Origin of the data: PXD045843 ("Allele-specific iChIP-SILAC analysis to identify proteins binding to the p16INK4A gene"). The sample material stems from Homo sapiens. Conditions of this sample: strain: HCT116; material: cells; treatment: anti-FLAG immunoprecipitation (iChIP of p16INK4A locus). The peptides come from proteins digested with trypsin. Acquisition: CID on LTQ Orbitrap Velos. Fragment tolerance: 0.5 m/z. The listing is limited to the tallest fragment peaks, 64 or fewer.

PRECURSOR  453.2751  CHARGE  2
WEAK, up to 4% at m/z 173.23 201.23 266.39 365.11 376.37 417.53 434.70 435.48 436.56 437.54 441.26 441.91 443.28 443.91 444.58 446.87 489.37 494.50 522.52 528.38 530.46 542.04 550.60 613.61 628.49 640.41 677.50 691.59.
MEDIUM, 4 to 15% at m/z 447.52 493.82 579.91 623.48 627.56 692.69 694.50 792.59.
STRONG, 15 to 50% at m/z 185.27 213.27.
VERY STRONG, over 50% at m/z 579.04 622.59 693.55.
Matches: {"IVYLYTK[Label:13C(6)]": 0.90}
Modifications: a heavy SILAC label on K7; Calculated mass: 904.5365 Da; Matched intensity: 43%; Cleavages seen: 4 of 6; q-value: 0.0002; Source protein: Large ribosomal subunit protein eL34 (RPL34, P49207); Protein's organism: Homo sapiens; Observed mass: 904.536 Da; Residues whose order the peaks leave open: Y5-K7
Fragment matches: 185.27 is a2 | 213.27 is b2 | 376.37 is b3 | 417.53 is y3 | 444.58 is parent-H2O(2+) | 530.46 is y4 | 693.55 is y5 | 694.50 is y5 13C | 792.59 is y6